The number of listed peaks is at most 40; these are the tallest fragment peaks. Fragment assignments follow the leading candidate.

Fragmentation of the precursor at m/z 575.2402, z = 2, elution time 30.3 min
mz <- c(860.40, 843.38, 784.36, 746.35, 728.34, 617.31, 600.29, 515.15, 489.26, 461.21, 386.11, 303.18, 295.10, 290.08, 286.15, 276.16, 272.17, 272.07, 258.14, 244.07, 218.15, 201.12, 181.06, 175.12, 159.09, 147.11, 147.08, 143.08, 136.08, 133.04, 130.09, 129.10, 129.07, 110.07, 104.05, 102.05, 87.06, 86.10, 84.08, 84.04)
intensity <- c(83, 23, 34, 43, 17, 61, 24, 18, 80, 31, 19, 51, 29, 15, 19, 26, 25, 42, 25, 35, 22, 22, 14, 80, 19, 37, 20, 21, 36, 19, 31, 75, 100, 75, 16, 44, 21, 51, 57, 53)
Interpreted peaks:
- 175.12: y1 +R
- 303.18: y2 +Q
- 489.26: y3 +W
- 617.31: y4 +Q
- 746.35: y5 +E
- 860.40: y6 +N
- 290.08: b2 +EC[Carbamidomethyl]
- 286.15: y2-17
- 600.29: y4-17
- 728.34: y5-18
- 843.38: y6-17
- 272.07: b2-18
- 386.11: b3-18
- 515.15: b4-18
- 102.05: a1
- 84.04: Imm-E-18
- 87.06: Imm-N
- 133.04: Imm-C(cam)
- 159.09: Imm-W
Peptide: EC[Carbamidomethyl]NEQWQR, probability 99%
Modified residues: carbamidomethylation on C2; Molecular formula: C46H68N16O17S; Monoisotopic mass: 1148.4669 Da; Precursor mass error: -0.9 ppm; Explained intensity: 48%; Bonds covered: 6 of 7; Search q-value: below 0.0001; Protein match: Inorganic pyrophosphatase (MEDL_43869, A0A8S3TC42); Residues: 239-246; Species: Mytilus edulis; Residues the ladder does not order: E1-C2

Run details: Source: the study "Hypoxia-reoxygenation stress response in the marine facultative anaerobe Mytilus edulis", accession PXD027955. The sample originates from Mytilus edulis. Sample conditions: material: digestive gland mitochondria; extract: phosphoprotein enrichment; treatment: normoxic control. Proteolysis: trypsin. Tandem mass spectra were obtained on Q Exactive.